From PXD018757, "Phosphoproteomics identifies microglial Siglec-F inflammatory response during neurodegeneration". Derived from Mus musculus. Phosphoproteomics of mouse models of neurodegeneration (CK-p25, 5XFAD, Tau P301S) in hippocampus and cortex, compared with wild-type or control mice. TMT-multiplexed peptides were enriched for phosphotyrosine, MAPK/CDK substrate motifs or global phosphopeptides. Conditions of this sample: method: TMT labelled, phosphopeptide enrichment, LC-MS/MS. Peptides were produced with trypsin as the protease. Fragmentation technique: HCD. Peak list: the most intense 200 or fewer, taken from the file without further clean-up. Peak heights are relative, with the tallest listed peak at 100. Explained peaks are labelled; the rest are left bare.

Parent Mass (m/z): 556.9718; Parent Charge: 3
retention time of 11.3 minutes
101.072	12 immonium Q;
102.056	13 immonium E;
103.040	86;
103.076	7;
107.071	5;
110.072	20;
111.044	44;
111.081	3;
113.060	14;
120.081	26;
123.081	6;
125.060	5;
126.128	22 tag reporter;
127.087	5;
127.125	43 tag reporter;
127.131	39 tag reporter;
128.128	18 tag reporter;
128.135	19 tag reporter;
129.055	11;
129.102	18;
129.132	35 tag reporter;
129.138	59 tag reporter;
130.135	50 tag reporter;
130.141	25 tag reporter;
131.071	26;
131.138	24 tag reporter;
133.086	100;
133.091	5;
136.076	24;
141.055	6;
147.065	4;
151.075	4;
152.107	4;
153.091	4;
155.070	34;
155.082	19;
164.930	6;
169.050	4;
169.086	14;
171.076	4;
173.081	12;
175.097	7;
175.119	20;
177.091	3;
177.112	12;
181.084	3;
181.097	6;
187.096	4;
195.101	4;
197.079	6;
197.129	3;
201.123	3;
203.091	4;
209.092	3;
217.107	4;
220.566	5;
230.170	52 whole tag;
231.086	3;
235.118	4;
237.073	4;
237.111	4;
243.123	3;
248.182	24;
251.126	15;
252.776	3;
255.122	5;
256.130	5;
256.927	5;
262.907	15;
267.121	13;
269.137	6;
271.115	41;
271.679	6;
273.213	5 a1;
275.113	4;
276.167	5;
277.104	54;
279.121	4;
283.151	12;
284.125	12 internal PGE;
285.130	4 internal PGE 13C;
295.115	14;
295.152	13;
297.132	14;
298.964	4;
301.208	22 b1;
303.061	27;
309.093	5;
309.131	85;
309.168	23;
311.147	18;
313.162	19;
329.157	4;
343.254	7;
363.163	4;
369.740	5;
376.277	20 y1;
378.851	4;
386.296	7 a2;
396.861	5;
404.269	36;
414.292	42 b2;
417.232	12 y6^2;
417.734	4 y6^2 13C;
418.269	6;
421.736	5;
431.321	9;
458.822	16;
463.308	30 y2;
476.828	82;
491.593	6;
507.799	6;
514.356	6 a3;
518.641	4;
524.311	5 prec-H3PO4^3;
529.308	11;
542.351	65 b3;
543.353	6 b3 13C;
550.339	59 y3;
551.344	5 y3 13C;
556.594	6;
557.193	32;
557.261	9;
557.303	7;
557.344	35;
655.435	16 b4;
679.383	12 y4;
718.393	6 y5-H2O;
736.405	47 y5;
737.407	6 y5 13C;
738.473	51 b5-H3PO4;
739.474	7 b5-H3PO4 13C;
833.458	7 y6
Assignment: (+229.16)-AIQLT(+79.97)PGESSK(+229.16)
Confidence: 0.99
Chemical formula: C64[13C]8H124N15[15N]2O25P
Share of listed intensity explained: 39%
Species: Mus musculus
Precursor neutral mass: 1667.894 Da
Residues the ladder does not order: none